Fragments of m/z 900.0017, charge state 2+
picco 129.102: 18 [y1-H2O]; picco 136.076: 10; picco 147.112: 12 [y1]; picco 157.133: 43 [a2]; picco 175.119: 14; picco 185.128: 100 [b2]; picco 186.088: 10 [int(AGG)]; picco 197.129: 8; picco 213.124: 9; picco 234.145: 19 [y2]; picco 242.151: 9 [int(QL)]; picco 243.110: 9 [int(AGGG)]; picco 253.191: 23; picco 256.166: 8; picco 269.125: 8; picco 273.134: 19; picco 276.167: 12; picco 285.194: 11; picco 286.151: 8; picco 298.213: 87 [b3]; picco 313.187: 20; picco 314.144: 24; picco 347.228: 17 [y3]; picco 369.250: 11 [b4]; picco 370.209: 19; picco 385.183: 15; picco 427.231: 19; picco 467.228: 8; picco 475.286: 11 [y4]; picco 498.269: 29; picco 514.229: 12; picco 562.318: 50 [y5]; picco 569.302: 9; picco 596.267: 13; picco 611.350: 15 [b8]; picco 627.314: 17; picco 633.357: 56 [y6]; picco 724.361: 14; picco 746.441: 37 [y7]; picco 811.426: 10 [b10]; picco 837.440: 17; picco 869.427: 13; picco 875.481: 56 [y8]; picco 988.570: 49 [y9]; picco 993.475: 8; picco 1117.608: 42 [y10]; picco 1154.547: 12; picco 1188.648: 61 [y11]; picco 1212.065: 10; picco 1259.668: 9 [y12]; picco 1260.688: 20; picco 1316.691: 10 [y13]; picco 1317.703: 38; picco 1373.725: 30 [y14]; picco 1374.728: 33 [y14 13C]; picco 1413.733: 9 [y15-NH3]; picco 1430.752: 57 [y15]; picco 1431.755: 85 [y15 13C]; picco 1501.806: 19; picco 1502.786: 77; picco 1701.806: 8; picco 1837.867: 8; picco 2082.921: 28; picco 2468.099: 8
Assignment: ALIAGGGAAEIEIASQLSK (prob. 99%)
Mods: none; Chemical formula: C78H135N21O27; Precursor mass error: +2.9 ppm; Bond coverage: 17 of 18; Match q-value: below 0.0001; Taxon: Sordaria macrospora; Observed mass: 1797.989 Da; Residues whose order the peaks leave open: A1-L2

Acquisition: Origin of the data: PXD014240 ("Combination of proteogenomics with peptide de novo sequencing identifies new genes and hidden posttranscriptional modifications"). The origin of the sample is Sordaria macrospora. The sample: strain: R19027 (wild type); genotype: wild type; genome: PRJNA391581; material: mycelium; time: 7 days; medium: BMM liquid medium; method: trypsin digestion, pH 8. Digestion was done with trypsin.